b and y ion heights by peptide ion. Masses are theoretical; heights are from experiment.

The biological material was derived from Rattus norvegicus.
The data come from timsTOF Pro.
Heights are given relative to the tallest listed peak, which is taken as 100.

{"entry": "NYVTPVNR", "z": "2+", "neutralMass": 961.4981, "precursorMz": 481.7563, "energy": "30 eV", "mz": [278.114, 377.182, 388.230, 478.230, 485.283, 586.331, 685.399, 848.462], "rel": [10, 30, 83, 34, 100, 69, 94, 35], "ion": ["b2", "b3", "y3", "b4", "y4", "y5", "y6", "y7"]}

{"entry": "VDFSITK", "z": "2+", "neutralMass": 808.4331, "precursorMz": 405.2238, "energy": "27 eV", "mz": [248.160, 361.245, 448.277, 595.345, 710.372], "rel": [83, 32, 48, 100, 79], "ion": ["y2", "y3", "y4", "y5", "y6"]}

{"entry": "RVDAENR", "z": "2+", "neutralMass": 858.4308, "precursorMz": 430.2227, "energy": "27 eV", "mz": [289.162, 371.204, 418.204, 442.241, 489.242, 571.283, 604.269, 685.326, 703.337], "rel": [79, 42, 45, 100, 71, 78, 62, 17, 55], "ion": ["y2", "b3", "y3", "b4", "y4", "b5", "y5", "b6", "y6"]}

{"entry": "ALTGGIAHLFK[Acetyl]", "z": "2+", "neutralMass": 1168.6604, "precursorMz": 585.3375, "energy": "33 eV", "mz": [286.176, 336.192, 449.276, 513.303, 584.340, 586.335, 657.372, 721.399, 770.456, 827.477, 834.483, 884.499, 981.552, 985.547, 1098.631], "rel": [39, 48, 16, 58, 46, 60, 100, 38, 26, 45, 34, 79, 7, 63, 19], "ion": ["b3", "y2", "y3", "b6", "b7", "y4", "y5", "b8", "y6", "y7", "b9", "y8", "b10", "y9", "y10"]}

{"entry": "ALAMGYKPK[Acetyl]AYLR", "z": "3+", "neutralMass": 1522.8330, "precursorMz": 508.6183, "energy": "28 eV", "mz": [256.166, 395.235, 459.282, 522.303, 540.814, 569.324, 634.845, 670.363, 692.409, 726.905, 789.462, 917.557, 1080.620, 1137.641, 1339.719], "rel": [21, 47, 29, 20, 36, 82, 31, 100, 6, 24, 90, 8, 10, 14, 6], "ion": ["b3", "y6^2+", "y7^2+", "y4", "y8^2+", "y9^2+", "y10^2+", "y11^2+", "y5", "y12^2+", "y6", "y7", "y8", "y9", "y11"]}

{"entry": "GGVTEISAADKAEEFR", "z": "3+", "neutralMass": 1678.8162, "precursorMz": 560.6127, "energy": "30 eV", "mz": [315.166, 444.209, 557.293, 562.273, 618.815, 644.325, 651.310, 683.336, 733.860, 779.405, 783.394, 786.399, 894.432, 965.469, 1036.506, 1123.538, 1236.622], "rel": [33, 26, 25, 11, 100, 37, 61, 59, 25, 42, 48, 44, 4, 22, 16, 12, 19], "ion": ["b4", "b5", "b6", "y10^2+", "y11^2+", "b7", "y5", "y12^2+", "y13^2+", "y6", "y14^2+", "b9", "y7", "y8", "y9", "y10", "y11"]}

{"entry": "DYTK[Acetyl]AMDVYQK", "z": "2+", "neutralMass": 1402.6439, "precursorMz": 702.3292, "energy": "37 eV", "mz": [275.171, 279.098, 438.235, 537.303, 550.251, 621.288, 652.330, 783.371, 854.408, 867.355, 1024.513, 1125.561, 1129.487], "rel": [38, 22, 50, 26, 32, 33, 37, 39, 100, 11, 24, 13, 4], "ion": ["y2", "b2", "y3", "y4", "b4", "b5", "y5", "y6", "y7", "b7", "y8", "y9", "b9"]}

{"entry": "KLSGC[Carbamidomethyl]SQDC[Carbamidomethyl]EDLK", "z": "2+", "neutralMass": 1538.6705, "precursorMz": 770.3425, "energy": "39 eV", "mz": [260.197, 329.218, 386.240, 633.302, 664.297, 761.361, 779.324, 876.388, 994.415, 1036.419, 1165.461, 1211.467, 1280.488, 1298.499, 1393.572, 1411.583], "rel": [100, 63, 44, 45, 39, 91, 45, 44, 39, 36, 49, 52, 66, 54, 35, 43], "ion": ["y2", "b3", "b4", "b6", "y5", "b7", "y6", "b8", "y8", "b9", "b10", "y10", "b11", "y11", "b12", "y12"]}

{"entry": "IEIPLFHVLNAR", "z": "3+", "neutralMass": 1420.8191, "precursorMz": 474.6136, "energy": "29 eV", "mz": [428.743, 453.271, 473.283, 485.285, 533.811, 572.352, 590.353, 709.410, 856.479, 969.563, 1066.616], "rel": [49, 14, 24, 24, 100, 30, 44, 38, 33, 21, 20], "ion": ["y7^2+", "b4", "y4", "y8^2+", "y9^2+", "y5", "y10^2+", "y6", "y7", "y8", "y9"]}

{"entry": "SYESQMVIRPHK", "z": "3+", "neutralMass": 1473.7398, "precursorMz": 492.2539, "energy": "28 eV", "mz": [284.172, 381.224, 440.763, 537.326, 612.830, 650.410, 694.361, 749.478, 880.519, 1095.609], "rel": [72, 70, 74, 87, 85, 55, 100, 45, 52, 51], "ion": ["y2", "y3", "y7^2+", "y4", "y10^2+", "y5", "y11^2+", "y6", "y7", "y9"]}

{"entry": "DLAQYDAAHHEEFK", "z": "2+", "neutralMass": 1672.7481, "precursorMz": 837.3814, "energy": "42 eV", "mz": [229.118, 294.181, 300.155, 423.224, 428.214, 552.266, 591.277, 689.325, 706.304, 826.384, 897.421, 985.437, 1083.485, 1122.496, 1246.549], "rel": [100, 60, 82, 25, 59, 44, 11, 85, 90, 64, 75, 47, 34, 42, 71], "ion": ["b2", "y2", "b3", "y3", "b4", "y4", "b5", "y5", "b6", "y6", "y7", "b9", "y9", "b10", "y10"]}